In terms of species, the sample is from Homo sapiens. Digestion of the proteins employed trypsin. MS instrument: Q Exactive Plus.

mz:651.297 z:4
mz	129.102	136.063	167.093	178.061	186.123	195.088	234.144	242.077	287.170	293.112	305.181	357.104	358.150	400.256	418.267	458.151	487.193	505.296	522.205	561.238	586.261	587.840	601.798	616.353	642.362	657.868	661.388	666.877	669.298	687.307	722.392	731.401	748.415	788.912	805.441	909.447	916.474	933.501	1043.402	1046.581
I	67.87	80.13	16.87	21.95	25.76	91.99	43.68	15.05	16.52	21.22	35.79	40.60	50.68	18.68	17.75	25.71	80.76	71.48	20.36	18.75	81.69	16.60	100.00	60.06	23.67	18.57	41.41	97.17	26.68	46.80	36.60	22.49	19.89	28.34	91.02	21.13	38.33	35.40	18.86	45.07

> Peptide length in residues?
Residues: 25.

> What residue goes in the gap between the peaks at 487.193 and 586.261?
A gap of 99.068 fits valine (V), residue mass 99.068.

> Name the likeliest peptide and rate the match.
* GHYEVTGS[Phospho]DDETGKLQGSGVSLASK [almost certain, 98%]

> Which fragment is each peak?
129.102: y(1)-H2O
167.093: a(2)
186.123: internal-GK
195.088: b(2)
234.144: y(2)
287.170: y(3)-H2O
293.112: internal-YE
305.181: y(3)
358.150: b(3)
400.256: y(4)-H2O
418.267: y(4)
487.193: b(4)
505.296: y(5)
522.205: b(10)-H3PO4 2+
586.261: b(5)
587.840: y(12) 2+
616.353: y(13) 2+
657.868: y(14)-H2O 2+
661.388: y(7)
666.877: y(14) 2+
669.298: b(6)-H2O
687.307: b(6)
722.392: y(15)-H2O 2+
731.401: y(15) 2+
748.415: y(8)
788.912: y(16) 2+
805.441: y(9)
909.447: y(19)-H3PO4 2+
916.474: y(10)-NH3
933.501: y(10)
1043.402: b(10)-H3PO4
1046.581: y(11)

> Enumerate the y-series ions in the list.
y2, y3, y4, y5, y7, y8, y9, y10, y11, y12, y13, y14, y15 and y16.

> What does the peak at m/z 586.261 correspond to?
Assignment for m/z 586.261: b(5), i.e. the first 5 residues (GHYEV), charge 1+.

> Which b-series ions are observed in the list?
b2, b3, b4, b5 and b6.